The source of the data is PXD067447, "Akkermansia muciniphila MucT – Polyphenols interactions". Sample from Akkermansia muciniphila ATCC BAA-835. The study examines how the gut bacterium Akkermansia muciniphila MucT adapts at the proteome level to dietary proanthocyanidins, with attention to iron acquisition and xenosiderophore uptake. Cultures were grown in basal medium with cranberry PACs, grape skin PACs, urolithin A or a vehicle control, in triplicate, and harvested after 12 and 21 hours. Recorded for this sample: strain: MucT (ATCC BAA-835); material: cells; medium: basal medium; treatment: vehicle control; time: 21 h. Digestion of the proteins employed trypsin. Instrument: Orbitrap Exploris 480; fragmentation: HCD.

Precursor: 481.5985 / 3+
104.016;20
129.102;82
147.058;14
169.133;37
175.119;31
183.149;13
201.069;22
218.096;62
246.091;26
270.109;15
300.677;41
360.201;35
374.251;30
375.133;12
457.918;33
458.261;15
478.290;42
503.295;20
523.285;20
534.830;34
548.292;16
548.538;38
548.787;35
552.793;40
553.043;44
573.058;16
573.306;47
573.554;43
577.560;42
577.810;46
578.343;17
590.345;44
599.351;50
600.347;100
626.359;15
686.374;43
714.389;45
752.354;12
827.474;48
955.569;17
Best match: AC[Propionamide]EIKLNPEAKR
Estimated probability: 0.90
Modified residues: propionamide on C2
Molecular formula: C61H107N19O19S
Explained intensity: 50%
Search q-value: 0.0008
From protein: Tetratricopeptide repeat protein (Amuc_1443, B2UKZ2)
Observed mass: 1441.774 Da
Stretches of unproven order: A10-K11
Peaks accounted for:
y1 +R	175.119
y3 +AK	374.251
y4 +E	503.295
y5 +P	600.347
y5++	300.677
y6 +N	714.389
y7 +L	827.474
y8 +K	955.569
y8++	478.290
y9++ +I	534.830
y10++ +E	599.351
y11++ +C[Propionamide]	686.374
y11+++	457.918
b2 +AC[Propionamide]	246.091
b3 +E	375.133
y10-H2O++	590.345
a2	218.096